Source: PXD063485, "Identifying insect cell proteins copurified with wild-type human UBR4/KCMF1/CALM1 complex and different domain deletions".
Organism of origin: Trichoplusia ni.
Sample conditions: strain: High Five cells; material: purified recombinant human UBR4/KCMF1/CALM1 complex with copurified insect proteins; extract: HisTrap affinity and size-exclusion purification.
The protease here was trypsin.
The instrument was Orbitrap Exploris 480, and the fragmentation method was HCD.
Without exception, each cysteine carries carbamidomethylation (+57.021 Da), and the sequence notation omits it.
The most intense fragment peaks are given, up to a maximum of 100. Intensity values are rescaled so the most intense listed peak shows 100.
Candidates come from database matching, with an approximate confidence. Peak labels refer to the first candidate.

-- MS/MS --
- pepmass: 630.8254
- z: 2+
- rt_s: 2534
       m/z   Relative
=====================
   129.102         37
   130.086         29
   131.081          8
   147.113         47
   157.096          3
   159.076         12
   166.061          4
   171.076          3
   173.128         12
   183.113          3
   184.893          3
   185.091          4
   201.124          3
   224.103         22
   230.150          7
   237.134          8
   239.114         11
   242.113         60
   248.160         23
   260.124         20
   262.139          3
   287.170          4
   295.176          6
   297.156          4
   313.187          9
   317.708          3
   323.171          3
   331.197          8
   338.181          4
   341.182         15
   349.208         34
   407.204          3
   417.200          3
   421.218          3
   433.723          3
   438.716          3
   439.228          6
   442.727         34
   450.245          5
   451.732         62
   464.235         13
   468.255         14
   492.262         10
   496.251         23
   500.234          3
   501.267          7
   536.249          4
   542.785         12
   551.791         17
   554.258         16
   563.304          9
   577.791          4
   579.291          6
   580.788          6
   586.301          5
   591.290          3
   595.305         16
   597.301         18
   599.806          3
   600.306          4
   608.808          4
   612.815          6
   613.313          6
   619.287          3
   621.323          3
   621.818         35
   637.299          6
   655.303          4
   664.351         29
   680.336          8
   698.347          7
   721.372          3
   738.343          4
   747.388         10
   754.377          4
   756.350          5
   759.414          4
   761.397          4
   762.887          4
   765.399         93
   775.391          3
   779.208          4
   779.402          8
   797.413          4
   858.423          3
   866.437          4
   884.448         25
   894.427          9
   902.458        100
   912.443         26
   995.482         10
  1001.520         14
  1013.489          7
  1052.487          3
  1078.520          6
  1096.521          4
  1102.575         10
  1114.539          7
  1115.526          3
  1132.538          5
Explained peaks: {"147.113": "y1", "248.160": "y2", "349.208": "y3", "464.235": "y4", "563.304": "y5", "664.351": "y6", "765.399": "y7", "902.458": "y8", "451.732": "y8++", "1001.520": "y9", "501.267": "y9++", "1102.575": "y10", "551.791": "y10++", "595.305": "y11++", "159.076": "b2", "260.124": "b3", "496.251": "b5", "597.301": "b6", "698.347": "b7", "797.413": "b8", "912.443": "b9", "1013.489": "b10", "1114.539": "b11", "129.102": "y1-H2O", "130.086": "y1-NH3", "230.150": "y2-H2O", "331.197": "y3-H2O", "747.388": "y7-H2O", "884.448": "y8-H2O", "442.727": "y8-H2O++", "492.262": "y9-H2O++", "542.785": "y10-H2O++", "586.301": "y11-H2O++", "242.113": "b3-H2O", "341.182": "b4-H2O", "579.291": "b6-H2O", "680.336": "b7-H2O", "779.402": "b8-H2O", "894.427": "b9-H2O", "995.482": "b10-H2O", "1096.521": "b11-H2O", "131.081": "a2", "468.255": "a5", "621.818": "prec-H2O++", "173.128": "TV-CO internal", "183.113": "TV-H2O internal", "201.124": "TV internal", "237.134": "VH internal", "239.114": "HT internal", "338.181": "TVH internal", "417.200": "TTVD internal", "439.228": "TVHT internal"}
Call: ASTVHTTVDTTK
Chance of being right: 0.99
Monoisotopic mass: 1259.6357 Da
Precursor error: +0.4 ppm
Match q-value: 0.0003
Source protein: Perilipin-4-like isoform X1 (LOC113502218, A0A7E5WFK9)
Observed mass: 1259.636 Da
Termini: one end was not made by the enzyme